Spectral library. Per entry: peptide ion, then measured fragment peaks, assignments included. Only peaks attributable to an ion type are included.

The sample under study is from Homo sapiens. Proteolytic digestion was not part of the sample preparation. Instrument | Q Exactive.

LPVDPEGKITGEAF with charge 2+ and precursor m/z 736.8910
(120.079,1098) = Imm-F,(166.086,947) = y1,(169.133,1020) = int(PV-CO),(183.150,1156) = a2
(197.128,857) = int(PV),(211.144,2060) = b2,(215.140,791) = int(IT),(237.123,1080) = y2
(310.212,501) = b3,(312.156,3764) = int(PVD),(412.222,533) = int(PEGK),(425.238,3442) = b4
(524.768,473) = y10 2+,(525.304,463) = int(PEGKI),(651.326,466) = b6,(822.436,1241) = y8
(836.461,587) = b8,(949.537,594) = b9,(1030.529,462) = y10-H2O,(1048.532,9999) = y10
(1163.574,2386) = y11,(1262.623,1385) = y12,(1359.671,2278) = y13
Confidence in the match: near certain

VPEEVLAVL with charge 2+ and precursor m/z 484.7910
(132.102,5136) = y1,(197.129,589) = b2,(231.170,1505) = y2,(326.173,432) = b3
(342.203,310) = int(EVL),(356.145,4365) = int(PEE),(358.164,243) = int(EEV),(383.264,520) = int(VLAV)
(413.241,561) = int(EVLA),(427.219,937) = a4,(455.214,5991) = b4,(554.283,3244) = b5
(568.296,3086) = int(PEEVL),(639.334,9999) = int(PEEVLA),(667.366,4770) = b6,(710.413,1294) = a7
(738.403,6240) = b7
Confidence in the match: near certain

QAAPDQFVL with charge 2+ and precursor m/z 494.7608
(132.102,1538) = y1,(200.103,537) = b2,(213.087,808) = int(PD),(231.171,1642) = y2
(253.130,323) = b3-H2O,(271.140,1036) = b3,(276.135,309) = int(QF),(284.125,368) = int(APD)
(341.146,5224) = int(PDQ),(412.184,948) = int(APDQ),(465.210,933) = b5-H2O,(466.191,684) = b5-NH3
(483.219,2141) = b5,(488.214,2014) = int(PDQF),(583.284,399) = a6,(587.284,352) = int(PDQFV)
(593.268,2946) = b6-H2O,(594.254,2245) = b6-NH3,(611.279,9999) = b6,(730.355,1117) = a7
(740.339,2018) = b7-H2O,(741.322,3469) = b7-NH3,(758.347,3518) = b7
Confidence in the match: near certain